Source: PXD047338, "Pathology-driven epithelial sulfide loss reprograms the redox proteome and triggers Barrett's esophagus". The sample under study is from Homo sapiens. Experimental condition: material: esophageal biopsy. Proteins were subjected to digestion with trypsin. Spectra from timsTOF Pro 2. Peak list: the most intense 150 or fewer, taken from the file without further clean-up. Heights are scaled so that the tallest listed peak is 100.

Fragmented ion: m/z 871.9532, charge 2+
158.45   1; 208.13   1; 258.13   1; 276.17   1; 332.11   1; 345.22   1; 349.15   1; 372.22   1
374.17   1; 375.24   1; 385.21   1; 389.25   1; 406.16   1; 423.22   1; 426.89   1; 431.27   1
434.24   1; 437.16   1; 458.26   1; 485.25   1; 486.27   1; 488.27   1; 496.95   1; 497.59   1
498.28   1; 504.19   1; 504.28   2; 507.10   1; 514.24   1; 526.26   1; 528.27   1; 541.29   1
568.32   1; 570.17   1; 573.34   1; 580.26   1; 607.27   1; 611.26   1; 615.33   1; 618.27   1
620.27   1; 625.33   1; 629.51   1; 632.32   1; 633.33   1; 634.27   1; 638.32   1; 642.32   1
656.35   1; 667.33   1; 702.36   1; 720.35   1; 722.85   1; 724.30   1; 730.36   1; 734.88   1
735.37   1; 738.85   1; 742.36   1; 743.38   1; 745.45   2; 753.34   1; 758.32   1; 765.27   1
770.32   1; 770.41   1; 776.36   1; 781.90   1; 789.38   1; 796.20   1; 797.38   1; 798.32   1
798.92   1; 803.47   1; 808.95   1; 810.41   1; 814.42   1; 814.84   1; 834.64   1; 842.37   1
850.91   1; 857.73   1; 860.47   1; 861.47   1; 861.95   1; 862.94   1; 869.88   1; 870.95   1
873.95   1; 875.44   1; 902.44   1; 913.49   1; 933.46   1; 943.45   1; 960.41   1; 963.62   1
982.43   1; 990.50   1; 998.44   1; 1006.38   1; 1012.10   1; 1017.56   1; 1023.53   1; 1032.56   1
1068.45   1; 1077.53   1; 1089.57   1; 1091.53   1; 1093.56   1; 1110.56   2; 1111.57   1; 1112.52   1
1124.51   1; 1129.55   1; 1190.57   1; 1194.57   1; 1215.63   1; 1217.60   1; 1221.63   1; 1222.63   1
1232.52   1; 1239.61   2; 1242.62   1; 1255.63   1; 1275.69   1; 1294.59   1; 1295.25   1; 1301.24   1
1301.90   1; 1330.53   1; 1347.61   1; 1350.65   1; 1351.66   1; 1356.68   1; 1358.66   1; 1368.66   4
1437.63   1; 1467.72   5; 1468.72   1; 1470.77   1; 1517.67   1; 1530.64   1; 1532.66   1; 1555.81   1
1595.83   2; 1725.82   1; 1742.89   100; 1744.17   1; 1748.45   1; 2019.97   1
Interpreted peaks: 276.17 is b2 | 372.22 is y3-NH3 | 375.24 is b3 | 389.25 is y3 | 486.27 is b4-H2O | 504.28 is b4 | 720.35 is b6 | 745.45 is y6 | 776.36 is b13-NH3 2+ | 860.47 is y7 | 861.47 is y7 isotope | 862.94 is p-H2O 2+ | 998.44 is b8 | 1023.53 is y8 | 1093.56 is y9-NH3 | 1110.56 is y9 | 1111.57 is y9 isotope | 1221.63 is b10-H2O | 1239.61 is b10 | 1350.65 is y11-H2O | 1351.66 is y11-H2O isotope | 1368.66 is y11 | 1467.72 is y12 | 1468.72 is y12 isotope | 1595.83 is y13 | 1742.89 is p
Top candidate: FKVEESYDLKDTLR
Confidence: firm, 99%
Modified residues: none; Formula: C78H123N19O26; Calculated monoisotopic mass: 1741.8887 Da; Share of listed intensity explained: 78%; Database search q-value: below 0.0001; Protein match: Serpin B3 (SERPINB3, P29508); Neutral mass: 1741.892 Da